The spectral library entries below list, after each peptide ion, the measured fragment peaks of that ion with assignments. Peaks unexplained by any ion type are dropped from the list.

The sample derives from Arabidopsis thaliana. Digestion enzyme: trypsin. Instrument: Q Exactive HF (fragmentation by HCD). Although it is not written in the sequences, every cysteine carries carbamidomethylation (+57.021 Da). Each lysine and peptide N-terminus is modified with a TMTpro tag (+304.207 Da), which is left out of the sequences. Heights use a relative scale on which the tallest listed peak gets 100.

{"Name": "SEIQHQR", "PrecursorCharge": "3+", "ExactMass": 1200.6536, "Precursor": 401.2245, "masses": [101.071,102.055,110.072,112.087,157.109,158.092,175.119,220.622,266.125,276.137,285.167,286.151,303.177,305.214,364.252,392.246,394.184,423.209,440.236,493.294,503.278,521.289,550.285,551.269,568.295,606.379,634.373,664.355,681.379,762.432,792.412,793.400,810.422], "heights": [22,21,82,7,2,6,46,12,12,5,3,14,32,16,8,52,4,9,51,27,9,100,6,31,33,7,15,2,9,5,2,2,5], "ion": ["imm(Q)","imm(E)","imm(H)","imm(R-17)","y(1)-18","y(1)-17","y(1)","y(3)^2","QH internal","y(4)-17^2","y(2)-18","y(2)-17","y(2)","tag ion","a(1)","b(1)","QHQ internal","y(3)-17","y(3)","a(2)","b(2)-18","b(2)","y(4)-18","y(4)-17","y(4)","a(3)","b(3)","y(5)-17","y(5)","b(4)","y(6)-18","y(6)-17","y(6)"]}
Chance of being right: 99%

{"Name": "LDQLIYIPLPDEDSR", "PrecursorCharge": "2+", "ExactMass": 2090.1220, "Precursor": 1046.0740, "masses": [112.087,136.076,158.093,175.119,183.150,211.144,213.087,245.125,262.151,305.214,342.129,357.177,377.178,390.303,418.298,457.156,488.209,505.331,506.221,533.326,544.187,604.220,621.248,633.389,661.384,701.275,718.301,746.472,774.468,831.389,859.556,887.551,911.411,928.437,1022.619,1041.521,1050.615,1163.700,1204.585,1317.667,1541.788,1558.813,1673.845], "heights": [3,4,5,19,3,3,4,4,100,15,4,3,9,13,24,8,3,15,37,44,3,2,2,6,37,9,21,10,40,3,5,36,8,55,5,13,28,10,21,12,7,14,8], "ion": ["imm(R-17)","imm(Y)","y(1)-17","y(1)","IP-28 internal","IP internal","PD internal","y(2)-17","y(2)","tag ion","PDE internal","DQL internal","y(3)","a(1)","b(1)","PDED internal","y(4)-18","a(2)","y(4)","b(2)","PDEDS internal","y(5)-17","y(5)","a(3)","b(3)","y(6)-17","y(6)","a(4)","b(4)","y(7)","a(5)","b(5)","y(8)-17","y(8)","a(6)","y(9)","b(6)","b(7)","y(10)","y(11)","y(13)-17","y(13)","y(14)"]}
Chance of being right: 99%

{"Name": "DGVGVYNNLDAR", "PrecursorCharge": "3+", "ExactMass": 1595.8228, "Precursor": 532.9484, "masses": [136.076,158.092,175.119,246.156,305.214,361.182,420.241,474.266,477.263,548.337,576.330,588.310,633.351,685.326,702.353,704.426,732.420,865.408], "heights": [100,3,16,23,20,4,10,3,15,3,7,5,30,3,9,6,9,9], "ion": ["imm(Y)","y(1)-17","y(1)","y(2)","tag ion","y(3)","b(1)","y(4)","b(2)","a(3)","b(3)","y(5)","b(4)","y(6)-17","y(6)","a(5)","b(5)","y(7)"]}
Chance of being right: 99%